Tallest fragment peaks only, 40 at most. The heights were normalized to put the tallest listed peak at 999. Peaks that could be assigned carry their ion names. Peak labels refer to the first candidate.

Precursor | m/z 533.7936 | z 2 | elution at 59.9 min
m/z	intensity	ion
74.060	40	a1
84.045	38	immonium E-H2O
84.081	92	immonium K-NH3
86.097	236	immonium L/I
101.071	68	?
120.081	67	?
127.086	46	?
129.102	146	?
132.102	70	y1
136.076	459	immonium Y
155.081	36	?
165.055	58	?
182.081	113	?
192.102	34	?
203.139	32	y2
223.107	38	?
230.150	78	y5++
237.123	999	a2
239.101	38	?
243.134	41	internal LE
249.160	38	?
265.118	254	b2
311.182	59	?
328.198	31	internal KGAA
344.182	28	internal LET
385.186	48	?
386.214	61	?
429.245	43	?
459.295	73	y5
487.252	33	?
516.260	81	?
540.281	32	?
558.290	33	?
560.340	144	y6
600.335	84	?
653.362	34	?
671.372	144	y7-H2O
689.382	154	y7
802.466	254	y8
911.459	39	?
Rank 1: TYLETKGAAL
Posterior probability: 99%
Modified residues: none | Monoisotopic mass: 1065.5706 Da | Matched intensity: 72% | Cleavages seen: 6 of 9 | Protein: LisH domain-containing protein ARMC9 (ARMC9, Q7Z3E5) | Location: 130-139 | Stretches of unproven order: T1-Y2, K6-A8

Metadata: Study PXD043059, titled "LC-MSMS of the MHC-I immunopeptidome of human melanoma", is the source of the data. organism=Homo sapiens. The sample: extract: MHC class I immunoprecipitated peptides. Was there a digestion step? No, the peptides were measured without protease treatment. Acquired on orbitrap.